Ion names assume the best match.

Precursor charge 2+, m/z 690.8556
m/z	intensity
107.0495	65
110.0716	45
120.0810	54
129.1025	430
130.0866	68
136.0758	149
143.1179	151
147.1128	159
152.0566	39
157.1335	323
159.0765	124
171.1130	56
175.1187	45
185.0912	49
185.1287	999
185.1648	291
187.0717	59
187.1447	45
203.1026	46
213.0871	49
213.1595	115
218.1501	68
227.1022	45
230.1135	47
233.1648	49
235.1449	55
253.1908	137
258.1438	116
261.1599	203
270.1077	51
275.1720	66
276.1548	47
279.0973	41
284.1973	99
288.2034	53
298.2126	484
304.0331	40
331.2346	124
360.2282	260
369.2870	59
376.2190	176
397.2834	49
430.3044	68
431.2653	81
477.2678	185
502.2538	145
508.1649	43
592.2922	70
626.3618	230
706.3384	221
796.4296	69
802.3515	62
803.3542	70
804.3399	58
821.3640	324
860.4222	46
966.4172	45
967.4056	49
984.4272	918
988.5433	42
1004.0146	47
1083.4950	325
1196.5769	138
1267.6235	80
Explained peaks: 129.1025 -> y1-H2O; 130.0866 -> y1-NH3; 136.0758 -> imm Y; 147.1128 -> y1; 157.1335 -> a2; 185.0912 -> int TT-H2O; 185.1287 -> b2; 185.1648 -> int LV-CO; 203.1026 -> int TT; 213.1595 -> int LV; 230.1135 -> int TQ; 258.1438 -> y2-NH3; 275.1720 -> y2; 279.0973 -> int YD; 284.1973 -> int ALV; 298.2126 -> b3; 369.2870 -> a4; 376.2190 -> y3; 397.2834 -> b4; 477.2678 -> y4; 508.1649 -> int YDND; 592.2922 -> y5; 706.3384 -> y6; 803.3542 -> y7-H2O; 804.3399 -> y7-NH3; 821.3640 -> y7; 966.4172 -> y8-H2O; 967.4056 -> y8-NH3; 984.4272 -> y8; 1083.4950 -> y9; 1196.5769 -> y10; 1267.6235 -> y11
Top hit: IALVYDNDTTQK
Chance of being right: 99%
Mods: none | Elemental formula: C60H97N15O22 | Monoisotopic mass: 1379.6933 Da | Precursor mass error: +2.5 ppm | Organism: Helicobacter cinaedi

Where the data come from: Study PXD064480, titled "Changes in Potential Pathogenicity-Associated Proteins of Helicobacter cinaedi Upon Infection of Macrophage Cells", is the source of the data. Source species: Helicobacter cinaedi CCUG 18818 = ATCC BAA-847. Recorded for this sample: strain: ATCC BAA-847. The proteins had been digested by trypsin. The measurements were made on Q Exactive HF.